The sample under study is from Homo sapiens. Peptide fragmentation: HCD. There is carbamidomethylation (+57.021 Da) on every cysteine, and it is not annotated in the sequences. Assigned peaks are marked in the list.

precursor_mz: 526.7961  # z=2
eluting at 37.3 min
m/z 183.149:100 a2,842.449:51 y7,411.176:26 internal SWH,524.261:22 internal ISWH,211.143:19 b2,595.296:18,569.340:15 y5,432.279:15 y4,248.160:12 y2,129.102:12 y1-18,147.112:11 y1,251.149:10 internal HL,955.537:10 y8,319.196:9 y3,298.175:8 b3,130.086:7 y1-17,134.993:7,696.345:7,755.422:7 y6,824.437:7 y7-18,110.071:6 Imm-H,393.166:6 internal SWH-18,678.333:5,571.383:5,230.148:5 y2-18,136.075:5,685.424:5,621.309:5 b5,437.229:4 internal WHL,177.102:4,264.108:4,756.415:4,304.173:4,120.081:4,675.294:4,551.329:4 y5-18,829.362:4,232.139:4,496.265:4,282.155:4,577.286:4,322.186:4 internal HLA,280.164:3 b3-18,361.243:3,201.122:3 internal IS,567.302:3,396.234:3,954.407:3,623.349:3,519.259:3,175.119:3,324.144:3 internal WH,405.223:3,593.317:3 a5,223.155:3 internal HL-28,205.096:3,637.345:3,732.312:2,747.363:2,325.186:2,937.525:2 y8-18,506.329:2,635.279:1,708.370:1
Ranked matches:
1. PISWHLATK [firm, 99%]
Elemental formula: C50H77N13O12
Monoisotopic mass: 1051.5815 Da
Intensity explained: 74%
Cleavages seen: 8 of 8
Protein match: Butyrophilin-like protein 8 (BTNL8, Q6UX41)
Residues: 230-238
Taxon: Homo sapiens
Residues the ladder does not order: none